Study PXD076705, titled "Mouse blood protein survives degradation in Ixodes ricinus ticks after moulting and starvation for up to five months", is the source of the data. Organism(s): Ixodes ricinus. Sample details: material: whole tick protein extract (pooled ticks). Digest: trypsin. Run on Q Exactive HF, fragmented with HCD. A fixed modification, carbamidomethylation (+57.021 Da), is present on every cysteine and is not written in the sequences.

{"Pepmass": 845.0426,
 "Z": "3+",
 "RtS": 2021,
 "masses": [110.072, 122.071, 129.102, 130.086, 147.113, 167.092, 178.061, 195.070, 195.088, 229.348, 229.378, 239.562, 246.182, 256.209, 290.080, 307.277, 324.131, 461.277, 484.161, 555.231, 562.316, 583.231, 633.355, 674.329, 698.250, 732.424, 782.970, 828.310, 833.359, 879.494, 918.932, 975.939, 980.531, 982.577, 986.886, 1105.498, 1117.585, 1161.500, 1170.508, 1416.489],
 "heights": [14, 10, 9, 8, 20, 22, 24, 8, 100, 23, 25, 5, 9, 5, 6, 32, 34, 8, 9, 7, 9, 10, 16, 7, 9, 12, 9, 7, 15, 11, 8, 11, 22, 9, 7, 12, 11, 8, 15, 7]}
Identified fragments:
imm(H) 110.072
y1-H2O 129.102
y1-NH3 130.086
y1 147.113
a2 167.092
b2 195.088
y2 246.182
internal EC 290.080
b3 324.131
y4 461.277
b4 484.161
a5 555.231
y5 562.316
b5 583.231
y6 633.355
b6 698.250
y7 732.424
y8 879.494
y17++ 975.939
y9 980.531
y19++ 1105.498
y10 1117.585
y20-NH3++ 1161.500
b12 1416.489
Best candidate: GHECVDCEAQETHTFVATSQVK
Match probability: 0.99
PTMs: only the fixed ones
Monoisotopic mass: 2532.1009 Da
Precursor mass error: +2.0 ppm
Share of listed intensity explained: 64%
Backbone bonds with an ion: 14 of 21
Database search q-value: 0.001
Order not fixed by the main ion series: G1-H2, C7-T12, S19-Q20